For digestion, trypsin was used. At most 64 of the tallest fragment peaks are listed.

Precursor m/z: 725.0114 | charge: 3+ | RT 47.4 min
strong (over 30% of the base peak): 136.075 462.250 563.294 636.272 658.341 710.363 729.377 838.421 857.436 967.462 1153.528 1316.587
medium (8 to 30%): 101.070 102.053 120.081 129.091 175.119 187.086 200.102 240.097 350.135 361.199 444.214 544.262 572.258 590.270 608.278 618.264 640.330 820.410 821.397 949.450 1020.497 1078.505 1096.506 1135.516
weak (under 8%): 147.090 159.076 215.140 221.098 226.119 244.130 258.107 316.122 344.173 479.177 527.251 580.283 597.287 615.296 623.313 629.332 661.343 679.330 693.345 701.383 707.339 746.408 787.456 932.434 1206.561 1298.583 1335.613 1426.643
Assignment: DKAETLAQYGEEQFTTWR
ID confidence: 99%
Mods: none
Explained intensity: 71%
Bond coverage: 14 of 17
Order not shown by the fragments: D1-K2, A3-E4, T5-L6
Annotated peaks: immonium Q = 101.070; immonium F = 120.081; immonium Y = 136.075; y1+ = 175.119; AQ internal = 200.102; TL internal = 215.140; b2-H2O+ = 226.119; EQ-H2O internal = 240.097; b2+ = 244.130; EQ internal = 258.107; y2-NH3+ = 344.173; YGE internal = 350.135; y2+ = 361.199; b4+ = 444.214; y3+ = 462.250; YGEE internal = 479.177; b5-H2O+ = 527.251; y4+ = 563.294; b6-H2O+ = 640.330; b6+ = 658.341; a7+ = 701.383; y5+ = 710.363; b7+ = 729.377; y6-H2O+ = 820.410; y6-NH3+ = 821.397; y6+ = 838.421; b8+ = 857.436; y7-H2O+ = 949.450; y7+ = 967.462; b9+ = 1020.497; y8-H2O+ = 1078.505; y8+ = 1096.506; y9-H2O+ = 1135.516; y9+ = 1153.528; b11+ = 1206.561; y10-H2O+ = 1298.583; y10+ = 1316.587; b12+ = 1335.613; y11-H2O+ = 1426.643